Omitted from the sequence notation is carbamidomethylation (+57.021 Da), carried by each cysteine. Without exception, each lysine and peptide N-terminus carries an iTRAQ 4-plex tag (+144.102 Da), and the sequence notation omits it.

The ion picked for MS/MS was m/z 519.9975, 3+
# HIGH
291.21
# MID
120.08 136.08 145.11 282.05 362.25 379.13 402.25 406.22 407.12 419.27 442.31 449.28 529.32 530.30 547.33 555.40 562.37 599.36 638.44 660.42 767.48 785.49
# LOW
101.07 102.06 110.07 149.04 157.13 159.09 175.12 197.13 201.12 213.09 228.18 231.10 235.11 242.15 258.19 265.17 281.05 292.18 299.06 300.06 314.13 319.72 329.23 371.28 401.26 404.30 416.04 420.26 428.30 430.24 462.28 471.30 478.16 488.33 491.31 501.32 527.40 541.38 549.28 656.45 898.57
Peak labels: y1 +K (291.21) | y2 +Q (419.27) | y3 +Q (547.33) | y4 +L (660.42) | b1 +L (258.19) | b2 +L (371.28) | b3 +A (442.31) | b4 +I (555.40) | b5 +T (656.45) | b6 +E (785.49) | b7 +L (898.57) | y2-H2O (401.26) | y2-NH3 (402.25) | y3-H2O (529.32) | y3-NH3 (530.30) | b5-H2O (638.44) | b6-H2O (767.48) | a4 (527.40) | int. TE-H2O (213.09) | int. TE (231.10) | int. LQ (242.15) | imm Q (101.07) | imm E (102.06) | cleaved tag (145.11)
Leading candidate: LLAITELLQQK
Confidence: 99%
PTMs: only the fixed ones | Formula: C66[13C]6H128N16[15N]2O19 | Share of listed intensity explained: 54% | Taxon: Mus musculus | Order taken from the database: none

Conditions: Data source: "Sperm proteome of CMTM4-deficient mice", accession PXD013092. Sample organism: Mus musculus. The sample: material: sperm; itraq mix: Cmtm4 knockout and wild type. Digestion protease: trypsin. Source instrument: Q Exactive.